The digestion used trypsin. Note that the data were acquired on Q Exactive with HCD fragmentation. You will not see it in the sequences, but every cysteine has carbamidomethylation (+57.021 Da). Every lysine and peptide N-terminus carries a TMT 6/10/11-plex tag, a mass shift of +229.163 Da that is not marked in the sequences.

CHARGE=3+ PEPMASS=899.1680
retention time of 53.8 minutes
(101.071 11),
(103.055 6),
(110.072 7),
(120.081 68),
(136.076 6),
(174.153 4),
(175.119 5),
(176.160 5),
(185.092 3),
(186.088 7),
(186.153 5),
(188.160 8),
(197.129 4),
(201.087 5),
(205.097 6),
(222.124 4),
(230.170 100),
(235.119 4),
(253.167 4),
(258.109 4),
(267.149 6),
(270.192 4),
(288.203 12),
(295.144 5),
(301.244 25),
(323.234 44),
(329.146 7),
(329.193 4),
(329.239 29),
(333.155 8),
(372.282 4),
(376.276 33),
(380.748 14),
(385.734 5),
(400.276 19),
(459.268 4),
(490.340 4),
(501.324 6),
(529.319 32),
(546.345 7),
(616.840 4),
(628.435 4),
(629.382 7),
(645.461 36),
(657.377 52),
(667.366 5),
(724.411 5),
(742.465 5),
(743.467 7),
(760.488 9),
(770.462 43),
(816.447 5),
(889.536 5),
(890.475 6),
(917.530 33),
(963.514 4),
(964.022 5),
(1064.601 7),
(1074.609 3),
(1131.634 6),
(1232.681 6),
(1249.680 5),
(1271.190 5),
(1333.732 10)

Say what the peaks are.
y1 376.276
y3 645.461
y3++ 323.234
y4 760.488
y4++ 380.748
y7 1074.609
y8 1131.634
y9 1232.681
y9++ 616.840
y10 1333.732
y10++ 667.366
y13++ 816.447
y15++ 963.514
b1 329.239
b2 400.276
b3 529.319
b4 657.377
b5 770.462
b6 917.530
b7 1064.601
b9 1249.680
y3-NH3 628.435
y4-NH3 743.467
a1 301.244
a2 372.282
a3 501.324
a4 629.382
a5 742.465
a6 889.536
int GQ 186.088
int AE 201.087
int FG 205.097
int EQ 258.109
int FF-CO 267.149
int LR 270.192
int FF 295.144
int AEQ 329.146
int FGQ 333.155
immonium Q 101.071
immonium F 120.081
intact tag 230.170
y15++ M+1 964.022

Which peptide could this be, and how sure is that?
VAEQLFFGQITTGAQDDLRK - 0.99

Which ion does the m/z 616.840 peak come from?
The peak at m/z 616.840 comes from y9++, that is, the last 9 residues (TGAQDDLRK), charge 2+.

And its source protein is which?
Mitochondrial inner membrane m-AAA protease component AFG3L1 (Afg3l1, Q920A7), residues 625 to 644.